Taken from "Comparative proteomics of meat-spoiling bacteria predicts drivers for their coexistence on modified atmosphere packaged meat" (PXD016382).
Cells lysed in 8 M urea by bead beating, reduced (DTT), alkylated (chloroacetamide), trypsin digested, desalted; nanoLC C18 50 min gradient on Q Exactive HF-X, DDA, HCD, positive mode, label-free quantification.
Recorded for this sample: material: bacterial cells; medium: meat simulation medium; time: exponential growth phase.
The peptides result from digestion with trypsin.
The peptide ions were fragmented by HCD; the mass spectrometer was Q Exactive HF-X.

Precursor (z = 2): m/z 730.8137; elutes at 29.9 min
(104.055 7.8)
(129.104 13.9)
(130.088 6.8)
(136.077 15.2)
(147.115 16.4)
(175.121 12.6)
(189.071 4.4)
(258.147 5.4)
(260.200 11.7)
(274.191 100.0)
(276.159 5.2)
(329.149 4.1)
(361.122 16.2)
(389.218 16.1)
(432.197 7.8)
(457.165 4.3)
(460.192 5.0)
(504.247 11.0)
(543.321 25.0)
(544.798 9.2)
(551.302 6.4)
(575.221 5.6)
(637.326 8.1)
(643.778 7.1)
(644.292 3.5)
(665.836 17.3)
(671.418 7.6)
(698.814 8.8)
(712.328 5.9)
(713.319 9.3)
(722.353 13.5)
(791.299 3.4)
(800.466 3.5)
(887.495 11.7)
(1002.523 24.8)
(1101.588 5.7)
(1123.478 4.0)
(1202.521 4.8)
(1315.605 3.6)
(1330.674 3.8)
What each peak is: {"147.115": "y1 +K", "276.159": "y2 +E", "1123.478": "y9", "643.778": "y10²⁺ +Y", "129.104": "y1-H2O", "130.088": "y1-NH3", "258.147": "y2-H2O", "104.055": "imm. M", "136.077": "imm. Y"}
What it could be:
1. SSYGDDHM(ox)YIEK	0.90
Precursor error: +13.9 ppm | Bonds covered: 4 of 11 | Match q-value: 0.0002 | Residues the ladder does not order: G4-I10